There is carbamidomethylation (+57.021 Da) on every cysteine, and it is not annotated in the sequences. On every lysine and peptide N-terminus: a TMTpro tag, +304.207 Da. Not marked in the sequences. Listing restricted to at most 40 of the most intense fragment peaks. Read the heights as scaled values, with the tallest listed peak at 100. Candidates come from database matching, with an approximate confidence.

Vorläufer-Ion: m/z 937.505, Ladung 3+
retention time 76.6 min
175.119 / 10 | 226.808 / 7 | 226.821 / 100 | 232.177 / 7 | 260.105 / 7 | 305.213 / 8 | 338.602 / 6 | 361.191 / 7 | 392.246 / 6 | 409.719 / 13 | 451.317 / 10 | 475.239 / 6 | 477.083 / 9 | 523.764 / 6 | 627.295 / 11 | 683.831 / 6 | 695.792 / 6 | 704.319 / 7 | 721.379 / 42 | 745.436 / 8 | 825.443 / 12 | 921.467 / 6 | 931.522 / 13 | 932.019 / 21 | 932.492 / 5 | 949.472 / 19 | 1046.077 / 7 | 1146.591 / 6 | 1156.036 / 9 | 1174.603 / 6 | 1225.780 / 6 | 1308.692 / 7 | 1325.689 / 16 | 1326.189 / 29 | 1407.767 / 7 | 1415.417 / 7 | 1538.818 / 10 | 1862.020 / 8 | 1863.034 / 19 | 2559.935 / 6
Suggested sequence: SQSNPMPIIMVTAKGEEVDR
Estimated probability: 90%
PTMs: only the fixed ones; Theoretical neutral mass: 2809.4963 Da; Explained intensity: 32%; Precursor neutral mass: 2809.493 Da; Order not fixed by the main ion series: Q2-N4, P5-M6, P7-I9, T12-K14, G15-D19
Annotated peaks:
175.119 / 10 y1 | 226.808 / 7 none | 226.821 / 100 none | 232.177 / 7 none | 260.105 / 7 none | 305.213 / 8 intact tag | 338.602 / 6 none | 361.191 / 7 none | 392.246 / 6 b1 | 409.719 / 13 none | 451.317 / 10 none | 475.239 / 6 none | 477.083 / 9 none | 523.764 / 6 none | 627.295 / 11 none | 683.831 / 6 none | 695.792 / 6 none | 704.319 / 7 y6 | 721.379 / 42 b4 | 745.436 / 8 none | 825.443 / 12 none | 921.467 / 6 none | 931.522 / 13 y14(2+) | 932.019 / 21 y14(2+)+i | 932.492 / 5 none | 949.472 / 19 b6 | 1046.077 / 7 none | 1146.591 / 6 none | 1156.036 / 9 none | 1174.603 / 6 none | 1225.780 / 6 none | 1308.692 / 7 y9 | 1325.689 / 16 none | 1326.189 / 29 none | 1407.767 / 7 y10 | 1415.417 / 7 none | 1538.818 / 10 y11 | 1862.020 / 8 y14 | 1863.034 / 19 none | 2559.935 / 6 none

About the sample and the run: Digest: trypsin. Instrument | Orbitrap Fusion Lumos.